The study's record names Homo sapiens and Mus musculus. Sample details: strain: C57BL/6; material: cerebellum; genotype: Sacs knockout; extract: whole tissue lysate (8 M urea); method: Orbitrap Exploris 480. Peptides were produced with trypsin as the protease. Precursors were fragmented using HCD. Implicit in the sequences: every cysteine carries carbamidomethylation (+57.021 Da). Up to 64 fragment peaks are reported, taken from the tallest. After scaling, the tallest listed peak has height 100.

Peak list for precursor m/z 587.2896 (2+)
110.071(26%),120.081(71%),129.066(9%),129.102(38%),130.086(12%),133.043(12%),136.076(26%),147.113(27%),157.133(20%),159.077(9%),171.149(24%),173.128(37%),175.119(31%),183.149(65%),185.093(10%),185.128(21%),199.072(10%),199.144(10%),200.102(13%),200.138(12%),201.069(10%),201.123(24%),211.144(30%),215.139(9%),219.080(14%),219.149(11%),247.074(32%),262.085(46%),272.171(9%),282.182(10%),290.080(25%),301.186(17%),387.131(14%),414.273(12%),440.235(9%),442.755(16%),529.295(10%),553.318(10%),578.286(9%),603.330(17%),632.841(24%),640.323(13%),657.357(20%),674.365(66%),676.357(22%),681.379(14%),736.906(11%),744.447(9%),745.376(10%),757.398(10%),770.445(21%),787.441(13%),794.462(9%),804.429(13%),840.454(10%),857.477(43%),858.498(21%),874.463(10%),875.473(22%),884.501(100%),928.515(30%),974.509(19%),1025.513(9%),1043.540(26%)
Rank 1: CEPIAMTVPR (prob. 99%)
Formula: C49H84N14O15S2
Monoisotopic mass: 1172.5682 Da
Bonds covered: 6 of 9
Observed mass: 1172.565 Da
Stretches of unproven order: C1-E2, M6-V8
Ions assigned: a1 (133.043), y1 (175.119), a2 (262.085), y2 (272.171), internal-PIA (282.182), b2 (290.080), b3 (387.131), y8^2+ (442.755), parent-H2O^2+ (578.286), y5 (603.330), y6 (674.365), y7 (787.441), y8 (884.501)